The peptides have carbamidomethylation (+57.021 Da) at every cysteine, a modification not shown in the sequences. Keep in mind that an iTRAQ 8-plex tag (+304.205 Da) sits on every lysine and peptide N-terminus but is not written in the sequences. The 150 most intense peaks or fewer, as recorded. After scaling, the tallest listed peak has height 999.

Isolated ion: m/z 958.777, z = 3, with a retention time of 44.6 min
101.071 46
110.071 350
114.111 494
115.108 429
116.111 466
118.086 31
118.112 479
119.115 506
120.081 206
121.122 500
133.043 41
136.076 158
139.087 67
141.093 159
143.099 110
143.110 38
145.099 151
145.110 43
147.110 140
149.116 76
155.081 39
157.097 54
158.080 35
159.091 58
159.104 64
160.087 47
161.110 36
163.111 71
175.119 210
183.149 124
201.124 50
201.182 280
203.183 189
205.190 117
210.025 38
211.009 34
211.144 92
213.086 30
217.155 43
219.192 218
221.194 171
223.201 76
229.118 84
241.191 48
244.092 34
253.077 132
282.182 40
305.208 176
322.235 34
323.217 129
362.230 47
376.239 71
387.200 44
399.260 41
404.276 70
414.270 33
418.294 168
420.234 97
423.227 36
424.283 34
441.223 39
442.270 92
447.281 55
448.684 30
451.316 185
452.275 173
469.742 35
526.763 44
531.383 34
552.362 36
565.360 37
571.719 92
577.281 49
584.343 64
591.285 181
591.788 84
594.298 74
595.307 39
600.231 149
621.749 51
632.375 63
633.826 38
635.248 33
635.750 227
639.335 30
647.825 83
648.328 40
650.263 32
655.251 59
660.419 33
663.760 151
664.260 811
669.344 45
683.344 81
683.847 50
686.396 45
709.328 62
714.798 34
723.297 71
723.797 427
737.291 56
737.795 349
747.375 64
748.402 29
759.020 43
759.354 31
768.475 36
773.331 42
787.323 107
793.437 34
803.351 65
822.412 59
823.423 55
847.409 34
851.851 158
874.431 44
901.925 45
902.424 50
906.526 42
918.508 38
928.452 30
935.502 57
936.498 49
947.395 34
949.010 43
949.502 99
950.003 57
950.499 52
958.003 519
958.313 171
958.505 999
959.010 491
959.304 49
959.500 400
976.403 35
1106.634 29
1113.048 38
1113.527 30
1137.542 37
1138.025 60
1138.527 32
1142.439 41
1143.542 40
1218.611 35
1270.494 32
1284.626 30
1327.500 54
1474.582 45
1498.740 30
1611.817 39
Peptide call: FPHHDNELAQAEAYYNNDHWV, strong
PTMs: only the fixed ones
Calculated mass: 2873.3101 Da
Intensity explained: 26%
Bond coverage: 10 of 20
Source protein: Cysteine--tRNA ligase, cytoplasmic (C7M84_014394, A0A3R7QHD6)
Position in protein: 358-378
Precursor neutral mass: 2873.309 Da
Cleavage: one end was not made by the enzyme
Identified fragments: 101.071 imm(Q) | 110.071 imm(H) | 114.111 tag reporter | 115.108 tag reporter | 116.111 tag reporter | 118.112 tag reporter | 119.115 tag reporter | 121.122 tag reporter | 136.076 imm(Y) | 159.091 imm(W) | 424.283 a(1) | 441.223 y(3) | 469.742 b(5)++ | 526.763 b(6)++ | 591.285 b(7)++ | 591.788 b(7)++ iso1 | 647.825 b(8)++ | 648.328 b(8)++ iso1 | 683.344 b(9)++ | 683.847 b(9)++ iso1 | 686.396 b(3) | 747.375 b(10)++ | 847.409 b(12)++ | 947.395 y(7)

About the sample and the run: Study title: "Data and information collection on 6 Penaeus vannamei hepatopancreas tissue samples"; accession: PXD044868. Sample from Penaeus vannamei. Sample conditions: material: hepatopancreas; treatment: white spot syndrome virus infection; time: 12 h post infection. Peptides were generated by digestion with trypsin. Spectrometer: Q Exactive HF.